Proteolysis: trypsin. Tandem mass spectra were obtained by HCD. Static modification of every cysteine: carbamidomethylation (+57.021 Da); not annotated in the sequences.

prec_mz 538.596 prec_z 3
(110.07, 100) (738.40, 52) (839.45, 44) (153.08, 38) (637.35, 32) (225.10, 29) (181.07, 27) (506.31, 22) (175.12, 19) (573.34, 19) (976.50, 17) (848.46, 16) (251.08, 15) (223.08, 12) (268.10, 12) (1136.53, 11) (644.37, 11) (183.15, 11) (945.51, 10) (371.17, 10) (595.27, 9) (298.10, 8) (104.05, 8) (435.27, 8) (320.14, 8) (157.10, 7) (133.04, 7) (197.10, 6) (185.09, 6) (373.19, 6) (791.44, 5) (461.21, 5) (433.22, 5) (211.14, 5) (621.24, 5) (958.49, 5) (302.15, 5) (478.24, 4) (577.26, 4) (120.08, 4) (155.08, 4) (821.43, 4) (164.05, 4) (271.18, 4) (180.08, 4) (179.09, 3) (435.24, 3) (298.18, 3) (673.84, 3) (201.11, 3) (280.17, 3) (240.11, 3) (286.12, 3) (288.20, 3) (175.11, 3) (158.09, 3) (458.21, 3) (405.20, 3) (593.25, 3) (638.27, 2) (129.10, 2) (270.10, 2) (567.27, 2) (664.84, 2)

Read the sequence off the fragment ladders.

In neutral form, the 3+ precursor at m/z 538.596 has a mass of 1612.766 Da.

The y series is read from the C-terminus and starts from water plus a proton (19.018):
y1 175.12: +156.10 = R
y2 288.20: +113.08 = L/I
y3 435.27: +147.07 = F
y4 506.31: +71.04 = A
y5 637.35: +131.04 = M
y6 738.40: +101.05 = T
y7 839.45: +101.05 = T
y8 976.50: +137.05 = H
y9 1136.53: +160.03 = C(+57.02)
From the end of the y ladder to the whole peptide (MH+): 477.24 = an unread stretch

Reading from the N-terminal end, the b series starts at a proton (1.007):
b1 181.07: +180.06 = H with the terminal +43.01
b2 268.10: +87.03 = S
b4 478.24: +210.14 = possibly L/I + P (order not shown)
b5 638.27: +160.03 = C(+57.02)

The steps fix (carb)-HS(210.14 Da)CHTTMAFLR, where a mass stands for residues that they leave open. Read L as L or I.

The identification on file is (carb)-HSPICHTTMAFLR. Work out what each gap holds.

210.14 Da is PI, whose residues add up to 210.137.
Whole peptide: calculated 1612.760 Da, measured 1612.766.

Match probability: 99%
Marked peaks: 104.05 immonium M | 110.07 immonium H | 120.08 immonium F | 133.04 immonium C(cam) | 153.08 a1 | 157.10 int. SP-28 | 158.09 y1-17 | 175.12 y1 | 181.07 b1 | 183.15 int. PI-28 | 185.09 int. SP | 211.14 int. PI | 240.11 a2 | 268.10 b2 | 270.10 int. CH-28 | 271.18 y2-17 | 280.17 int. SPI-18 | 288.20 y2 | 298.10 int. CH | 298.18 int. SPI | 371.17 int. PIC | 435.27 y3 | 458.21 int. SPIC | 478.24 b4 | 506.31 y4 | 637.35 y5 | 638.27 b5 | 664.84 y11-18^2+ | 673.84 y11^2+ | 738.40 y6 | 821.43 y7-18 | 839.45 y7 | 958.49 y8-18 | 976.50 y8 | 1136.53 y9